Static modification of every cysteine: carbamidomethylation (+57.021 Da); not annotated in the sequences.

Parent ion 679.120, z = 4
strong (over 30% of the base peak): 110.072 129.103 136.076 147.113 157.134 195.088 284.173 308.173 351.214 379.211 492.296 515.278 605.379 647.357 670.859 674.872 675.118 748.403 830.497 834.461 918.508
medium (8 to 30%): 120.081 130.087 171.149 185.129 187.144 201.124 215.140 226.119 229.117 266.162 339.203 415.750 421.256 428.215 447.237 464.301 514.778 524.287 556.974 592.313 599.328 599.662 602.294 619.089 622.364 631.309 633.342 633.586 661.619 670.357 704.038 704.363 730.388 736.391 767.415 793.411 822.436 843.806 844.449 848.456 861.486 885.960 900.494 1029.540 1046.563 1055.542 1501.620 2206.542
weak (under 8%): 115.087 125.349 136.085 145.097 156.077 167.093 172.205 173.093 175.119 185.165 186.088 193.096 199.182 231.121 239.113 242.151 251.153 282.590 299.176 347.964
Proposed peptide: ALGHILPQLGKDWTHQGITSLYHK
Match probability: 99%
Modifications: none; Calculated mass: 2712.4500 Da; Share of listed intensity explained: 78%; Species: Homo sapiens; Observed mass: 2712.451 Da; Stretches of unproven order: A1-L2, P7-Q8, G10-D12, W13-T14, S20-L21
Fragment matches:
| m/z | ion |
|---|---|
| 110.072 | H immonium |
| 129.103 | y1-18 |
| 130.087 | y1-17 |
| 136.076 | Y immonium |
| 147.113 | y1 |
| 157.134 | a2 |
| 167.093 | int GH-28 |
| 185.129 | b2 |
| 186.088 | int QG |
| 187.144 | int IT-28 |
| 195.088 | int GH |
| 201.124 | int SL |
| 215.140 | int IT |
| 226.119 | int PQ |
| 239.113 | int TH |
| 242.151 | b3 |
| 251.153 | int HI |
| 266.162 | y2-18 |
| 284.173 | y2 |
| 308.173 | int LGH |
| 339.203 | int LPQ |
| 351.214 | a4 |
| 379.211 | b4 |
| 415.750 | b8^2 |
| 421.256 | int LGHI |
| 447.237 | y3 |
| 464.301 | a5 |
| 492.296 | b5 |
| 514.778 | y9-18^2 |
| 515.278 | y9-17^2 |
| 592.313 | y10^2 |
| 599.328 | b16^3 |
| 599.662 | b16^3 iso1 |
| 605.379 | b6 |
| 622.364 | b12^2 |
| 647.357 | y5 |
| 674.872 | prec-17^4 |
| 675.118 | prec-17^4 iso1 |
| 730.388 | y6-18 |
| 748.403 | y6 |
| 830.497 | b8 |
| 834.461 | b15^2 |
| 861.486 | y7 |
| 885.960 | y15^2 |
| 900.494 | y8-18 |
| 918.508 | y8 |
| 1029.540 | y9-17 |
| 1046.563 | y9 |

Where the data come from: Organism(s): Homo sapiens. Fragmentation | HCD.